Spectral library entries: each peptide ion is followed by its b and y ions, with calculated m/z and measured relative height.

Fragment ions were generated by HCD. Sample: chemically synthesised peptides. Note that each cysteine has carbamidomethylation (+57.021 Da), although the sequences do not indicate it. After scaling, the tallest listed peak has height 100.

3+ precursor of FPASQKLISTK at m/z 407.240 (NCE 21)
[
productMz: 147.113 | ab: 2 | label: y1
productMz: 224.642 | ab: 1 | label: y4 2+
productMz: 245.128 | ab: 5 | label: b2
productMz: 248.160 | ab: 1 | label: y2
productMz: 281.184 | ab: 2 | label: y5 2+
productMz: 316.166 | ab: 1 | label: b3
productMz: 330.179 | ab: 1 | label: b6 2+
productMz: 335.193 | ab: 6 | label: y3
productMz: 345.231 | ab: 1 | label: y6 2+
productMz: 386.721 | ab: 2 | label: b7 2+
productMz: 403.198 | ab: 1 | label: b4
productMz: 409.261 | ab: 1 | label: y7 2+
productMz: 443.263 | ab: 1 | label: b8 2+
productMz: 448.277 | ab: 8 | label: y4
productMz: 452.777 | ab: 6 | label: y8 2+
productMz: 486.779 | ab: 1 | label: b9 2+
productMz: 488.295 | ab: 37 | label: y9 2+
productMz: 531.256 | ab: 1 | label: b5
productMz: 536.822 | ab: 100 | label: y10 2+
productMz: 561.361 | ab: 5 | label: y5
productMz: 659.351 | ab: 2 | label: b6
productMz: 689.456 | ab: 1 | label: y6
productMz: 772.435 | ab: 1 | label: b7
productMz: 817.514 | ab: 1 | label: y7
productMz: 904.546 | ab: 1 | label: y8
productMz: 975.583 | ab: 1 | label: y9
]

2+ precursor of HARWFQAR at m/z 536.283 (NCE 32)
[
productMz: 175.119 | ab: 100 | label: y1
productMz: 209.103 | ab: 34 | label: b2
productMz: 413.709 | ab: 23 | label: b6 2+
productMz: 432.235 | ab: 14 | label: y6 2+
productMz: 449.228 | ab: 12 | label: b7 2+
productMz: 467.754 | ab: 26 | label: y7 2+
productMz: 698.352 | ab: 9 | label: b5
productMz: 707.362 | ab: 35 | label: y5
productMz: 826.411 | ab: 11 | label: b6
productMz: 897.448 | ab: 25 | label: b7
]

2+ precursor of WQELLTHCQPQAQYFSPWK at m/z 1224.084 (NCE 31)
[
productMz: 147.113 | ab: 2 | label: y1
productMz: 315.145 | ab: 26 | label: b2
productMz: 333.192 | ab: 17 | label: y2
productMz: 430.245 | ab: 100 | label: y3
productMz: 444.188 | ab: 41 | label: b3
productMz: 517.277 | ab: 52 | label: y4
productMz: 557.272 | ab: 18 | label: b4
productMz: 664.345 | ab: 22 | label: y5
productMz: 670.356 | ab: 3 | label: b5
productMz: 746.854 | ab: 2 | label: b12 2+
productMz: 810.883 | ab: 4 | label: b13 2+
productMz: 827.409 | ab: 24 | label: y6
productMz: 838.886 | ab: 14 | label: y13 2+
productMz: 889.409 | ab: 9 | label: y14 2+
productMz: 908.462 | ab: 12 | label: b7
productMz: 945.951 | ab: 4 | label: y15 2+
productMz: 955.467 | ab: 10 | label: y7
productMz: 1002.493 | ab: 9 | label: y16 2+
productMz: 1026.504 | ab: 12 | label: y8
productMz: 1067.015 | ab: 10 | label: y17 2+
productMz: 1068.493 | ab: 14 | label: b8
productMz: 1196.552 | ab: 32 | label: b9
productMz: 1251.616 | ab: 48 | label: y10
productMz: 1379.674 | ab: 8 | label: y11
productMz: 1421.663 | ab: 4 | label: b11
productMz: 1492.700 | ab: 3 | label: b12
productMz: 1539.705 | ab: 18 | label: y12
productMz: 1620.759 | ab: 8 | label: b13
productMz: 1676.764 | ab: 11 | label: y13
productMz: 1777.812 | ab: 8 | label: y14
productMz: 1890.896 | ab: 2 | label: y15
]

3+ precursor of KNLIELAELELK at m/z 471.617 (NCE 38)
[
productMz: 147.113 | ab: 53 | label: y1
productMz: 235.160 | ab: 1 | label: b4 2+
productMz: 260.197 | ab: 100 | label: y2
productMz: 299.682 | ab: 1 | label: b5 2+
productMz: 356.224 | ab: 65 | label: b6 2+
productMz: 356.229 | ab: 65 | label: b3
productMz: 389.239 | ab: 28 | label: y3
productMz: 469.313 | ab: 48 | label: b4
productMz: 502.324 | ab: 62 | label: y4
productMz: 529.311 | ab: 1 | label: y9 2+
productMz: 598.356 | ab: 84 | label: b5
productMz: 631.366 | ab: 61 | label: y5
productMz: 702.403 | ab: 73 | label: y6
productMz: 711.440 | ab: 27 | label: b6
productMz: 782.477 | ab: 5 | label: b7
productMz: 815.487 | ab: 13 | label: y7
productMz: 911.520 | ab: 1 | label: b8
productMz: 944.530 | ab: 2 | label: y8
]

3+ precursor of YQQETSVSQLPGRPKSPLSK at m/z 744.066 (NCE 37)
[
productMz: 147.113 | ab: 20 | label: y1
productMz: 234.145 | ab: 32 | label: y2
productMz: 292.129 | ab: 59 | label: b2
productMz: 420.188 | ab: 9 | label: b3
productMz: 444.282 | ab: 28 | label: y4
productMz: 531.314 | ab: 9 | label: y5
productMz: 533.822 | ab: 17 | label: y10 2+
productMz: 697.909 | ab: 19 | label: y13 2+
productMz: 747.444 | ab: 7 | label: y14 2+
productMz: 756.461 | ab: 11 | label: y7
productMz: 790.960 | ab: 15 | label: y15 2+
productMz: 841.483 | ab: 13 | label: y16 2+
productMz: 906.005 | ab: 5 | label: y17 2+
productMz: 970.034 | ab: 8 | label: y18 2+
productMz: 1066.637 | ab: 100 | label: y10
productMz: 1179.721 | ab: 21 | label: y11
productMz: 1394.811 | ab: 25 | label: y13
]

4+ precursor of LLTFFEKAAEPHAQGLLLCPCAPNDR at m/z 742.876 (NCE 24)
[
productMz: 175.119 | ab: 5 | label: y1
productMz: 227.175 | ab: 3 | label: b2
productMz: 251.124 | ab: 5 | label: y4 2+
productMz: 286.643 | ab: 2 | label: y5 2+
productMz: 290.146 | ab: 1 | label: y2
productMz: 328.223 | ab: 2 | label: b3
productMz: 366.658 | ab: 1 | label: y6 2+
productMz: 404.189 | ab: 1 | label: y3
productMz: 415.185 | ab: 98 | label: y7 2+
productMz: 475.292 | ab: 1 | label: b4
productMz: 495.200 | ab: 21 | label: y8 2+
productMz: 501.242 | ab: 33 | label: y4
productMz: 547.619 | ab: 1 | label: b15 3+
productMz: 551.742 | ab: 1 | label: y9 2+
productMz: 572.279 | ab: 16 | label: y5
productMz: 585.314 | ab: 2 | label: b16 3+
productMz: 622.360 | ab: 2 | label: b5
productMz: 623.009 | ab: 1 | label: b17 3+
productMz: 660.703 | ab: 1 | label: b18 3+
productMz: 692.867 | ab: 1 | label: b12 2+
productMz: 714.047 | ab: 1 | label: b19 3+
productMz: 728.385 | ab: 1 | label: b13 2+
productMz: 732.309 | ab: 10 | label: y6
productMz: 751.403 | ab: 2 | label: b6
productMz: 792.414 | ab: 2 | label: b14 2+
productMz: 820.925 | ab: 7 | label: b15 2+
productMz: 823.420 | ab: 1 | label: b22 3+
productMz: 829.362 | ab: 100 | label: y7
productMz: 877.467 | ab: 28 | label: b16 2+
productMz: 879.497 | ab: 1 | label: b7
productMz: 914.776 | ab: 1 | label: y24 3+
productMz: 934.009 | ab: 52 | label: b17 2+
productMz: 950.535 | ab: 1 | label: b8
productMz: 989.393 | ab: 5 | label: y8
productMz: 990.551 | ab: 45 | label: b18 2+
productMz: 1021.572 | ab: 1 | label: b9
productMz: 1070.567 | ab: 18 | label: b19 2+
productMz: 1102.477 | ab: 1 | label: y9
productMz: 1150.614 | ab: 4 | label: b10
productMz: 1247.667 | ab: 1 | label: b11
productMz: 1455.763 | ab: 1 | label: b13
]

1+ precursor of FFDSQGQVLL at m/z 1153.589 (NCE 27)
[
productMz: 295.144 | ab: 18 | label: b2
productMz: 410.171 | ab: 39 | label: b3
productMz: 497.203 | ab: 14 | label: b4
productMz: 625.262 | ab: 43 | label: b5
productMz: 682.283 | ab: 25 | label: b6
productMz: 810.342 | ab: 82 | label: b7
productMz: 909.410 | ab: 100 | label: b8
productMz: 1022.494 | ab: 29 | label: b9
]